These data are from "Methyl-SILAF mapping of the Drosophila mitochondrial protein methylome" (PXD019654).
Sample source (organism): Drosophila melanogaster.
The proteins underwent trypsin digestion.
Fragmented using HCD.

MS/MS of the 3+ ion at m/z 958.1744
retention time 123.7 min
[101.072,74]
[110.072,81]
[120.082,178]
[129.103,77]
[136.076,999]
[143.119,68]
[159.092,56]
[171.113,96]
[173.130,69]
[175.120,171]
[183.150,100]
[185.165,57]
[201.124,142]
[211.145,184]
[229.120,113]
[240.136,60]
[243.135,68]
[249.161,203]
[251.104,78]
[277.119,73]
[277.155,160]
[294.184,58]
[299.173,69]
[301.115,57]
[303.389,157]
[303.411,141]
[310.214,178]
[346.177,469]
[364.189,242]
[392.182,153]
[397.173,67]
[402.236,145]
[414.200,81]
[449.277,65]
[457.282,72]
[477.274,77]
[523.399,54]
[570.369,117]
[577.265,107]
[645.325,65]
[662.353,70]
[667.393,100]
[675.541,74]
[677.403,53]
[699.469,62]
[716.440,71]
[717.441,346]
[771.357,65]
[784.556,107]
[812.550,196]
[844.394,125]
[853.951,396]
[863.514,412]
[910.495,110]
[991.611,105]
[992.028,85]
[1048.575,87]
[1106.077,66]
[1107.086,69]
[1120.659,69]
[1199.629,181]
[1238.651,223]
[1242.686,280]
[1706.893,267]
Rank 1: ISYLGQDLYIPTMEQEKPVHELIR (99%)
Modifications: none | Chemical formula: C130H206N32O39S | Monoisotopic mass: 2871.4841 Da | Error: +6.0 ppm | Explained intensity: 62% | Bond coverage: 13 of 23 | Source protein: Branched-chain-amino-acid aminotransferase (Bcat, Q9VYD5) | Order not shown by the fragments: I1-S2, G5-Q6, P11-Q15, P18-V19, H20-I23
Interpreted peaks:
m/z 175.120: y1
m/z 667.393: y5
m/z 863.514: y7
m/z 991.611: y8
m/z 1120.659: y9
m/z 1706.893: y14
m/z 853.951: y14^2
m/z 910.495: y15^2
m/z 992.028: y16^2
m/z 1048.575: y17^2
m/z 1106.077: y18^2
m/z 201.124: b2
m/z 364.189: b3
m/z 477.274: b4
m/z 662.353: b6
m/z 346.177: b3-H2O
m/z 645.325: b6-NH3
m/z 173.130: a2
m/z 449.277: a4
m/z 143.119: LG-CO internal
m/z 171.113: LG internal
m/z 183.150: IP-CO internal
m/z 211.145: IP internal
m/z 229.120: DL internal
m/z 243.135: EL internal
m/z 249.161: YL-CO internal
m/z 251.104: SY internal
m/z 277.155: YL internal
m/z 299.173: LGQ internal
m/z 301.115: GQD internal
m/z 392.182: DLY internal
m/z 414.200: LGQD internal
m/z 101.072: imm Q
m/z 110.072: imm H
m/z 136.076: imm Y